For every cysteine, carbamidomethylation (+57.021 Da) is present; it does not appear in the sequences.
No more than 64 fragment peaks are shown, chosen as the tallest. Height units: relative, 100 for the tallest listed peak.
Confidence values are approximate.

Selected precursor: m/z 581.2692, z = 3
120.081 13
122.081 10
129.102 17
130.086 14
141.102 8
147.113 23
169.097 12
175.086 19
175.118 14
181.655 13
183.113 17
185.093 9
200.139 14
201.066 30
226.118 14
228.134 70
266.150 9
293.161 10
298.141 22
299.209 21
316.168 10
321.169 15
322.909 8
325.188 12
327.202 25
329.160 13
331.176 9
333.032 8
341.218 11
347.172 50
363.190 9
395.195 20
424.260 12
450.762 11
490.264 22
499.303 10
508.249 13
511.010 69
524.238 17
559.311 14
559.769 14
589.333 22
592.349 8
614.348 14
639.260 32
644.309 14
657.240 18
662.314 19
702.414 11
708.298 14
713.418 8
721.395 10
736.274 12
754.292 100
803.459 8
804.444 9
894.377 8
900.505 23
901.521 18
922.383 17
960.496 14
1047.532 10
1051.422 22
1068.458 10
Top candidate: AGVVPPAEEDDPAEW[Dioxidation]K (prob. 0.35); alternatively other (prob. 0.65)
Peak identities:
y1 147.113
y5 662.314
y12++ 708.298
b3 228.134
b4 327.202
b5 424.260
b7 592.349
b8 721.395
y1-H2O 129.102
y1-NH3 130.086
y2-H2O 347.172
y5-H2O 644.309
a3 200.139
a4 299.209

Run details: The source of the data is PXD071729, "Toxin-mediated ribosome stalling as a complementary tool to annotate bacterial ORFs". Taxon: Mycobacterium tuberculosis H37Rv. Proteins were digested with trypsin. Mass spectrometer used: Orbitrap Eclipse.